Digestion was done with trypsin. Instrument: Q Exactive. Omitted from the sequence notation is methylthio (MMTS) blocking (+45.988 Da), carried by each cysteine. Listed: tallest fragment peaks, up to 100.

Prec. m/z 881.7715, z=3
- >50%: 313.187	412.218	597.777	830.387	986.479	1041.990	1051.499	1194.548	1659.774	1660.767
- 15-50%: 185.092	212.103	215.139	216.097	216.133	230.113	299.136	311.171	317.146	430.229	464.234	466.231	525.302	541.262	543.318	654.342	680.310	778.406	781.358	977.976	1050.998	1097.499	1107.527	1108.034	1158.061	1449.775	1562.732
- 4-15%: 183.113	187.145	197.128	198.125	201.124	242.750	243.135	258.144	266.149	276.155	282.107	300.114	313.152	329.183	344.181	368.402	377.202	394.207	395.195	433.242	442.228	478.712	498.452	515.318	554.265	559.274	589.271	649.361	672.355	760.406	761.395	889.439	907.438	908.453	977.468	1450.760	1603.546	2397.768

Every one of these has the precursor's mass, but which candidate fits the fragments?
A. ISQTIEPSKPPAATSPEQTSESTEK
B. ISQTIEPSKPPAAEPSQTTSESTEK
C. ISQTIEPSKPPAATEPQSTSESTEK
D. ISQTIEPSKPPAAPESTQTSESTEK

B.

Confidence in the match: high
Fragment assignments: 183.113 b2-18; 185.092 int PS; 187.145 int TI-28; 197.128 int TI-18; 198.125 int SK-18; 201.124 b2; 212.103 int QT-18; 215.139 int TI; 216.097 int SQ; 216.133 int SK; 230.113 int QT; 243.135 int IE; 258.144 y2-18; 266.149 int PPA; 276.155 y2; 299.136 int SQT-18; 311.171 b3-18; 313.152 int PSQ; 313.187 int PSK; 317.146 int SQT; 329.183 b3; 344.181 int TIE; 377.202 y3; 412.218 b4-18; 430.229 b4; 442.228 int EPSK; 464.234 y4; 466.231 int PPAAE; 515.318 a5; 525.302 b5-18; 543.318 b5; 589.271 y11-17^2; 597.777 y11^2; 654.342 b6-18; 672.355 b6; 680.310 y6; 781.358 y7; 830.387 y16^2; 977.468 y19-18^2; 977.976 y19-17^2; 986.479 y19^2; 1041.990 y20-18^2; 1050.998 y20^2; 1051.499 y20^2 13C; 1097.499 y10; 1158.061 y22^2; 1194.548 y11; 1449.775 b14; 1562.732 y15; 1659.774 y16; 1660.767 y16 13C